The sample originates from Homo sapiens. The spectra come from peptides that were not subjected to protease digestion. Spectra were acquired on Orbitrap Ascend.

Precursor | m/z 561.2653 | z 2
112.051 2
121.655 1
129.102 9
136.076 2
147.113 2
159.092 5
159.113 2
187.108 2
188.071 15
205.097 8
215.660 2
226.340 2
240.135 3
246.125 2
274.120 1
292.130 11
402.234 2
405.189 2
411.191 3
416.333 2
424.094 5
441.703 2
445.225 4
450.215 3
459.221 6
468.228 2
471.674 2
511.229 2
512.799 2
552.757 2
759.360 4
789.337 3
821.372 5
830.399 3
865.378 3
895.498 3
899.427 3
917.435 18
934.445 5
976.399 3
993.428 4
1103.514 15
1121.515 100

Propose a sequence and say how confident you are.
{"KQDKGSDASW": "99%"}

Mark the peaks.
Imm-W at 159.092, y1 at 205.097, b2-NH3 at 240.135, y2-H2O at 274.120, y2 at 292.130, b9-H2O++ at 450.215, b9++ at 459.221, parent-NH3++ at 552.757, b7 at 759.360, b8 at 830.399, y8 at 865.378, b9-H2O at 899.427, b9 at 917.435, y9-NH3 at 976.399, y9 at 993.428

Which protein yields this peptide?
H/ACA ribonucleoprotein complex non-core subunit NAF1 (NAF1, Q96HR8), residues 292 to 301.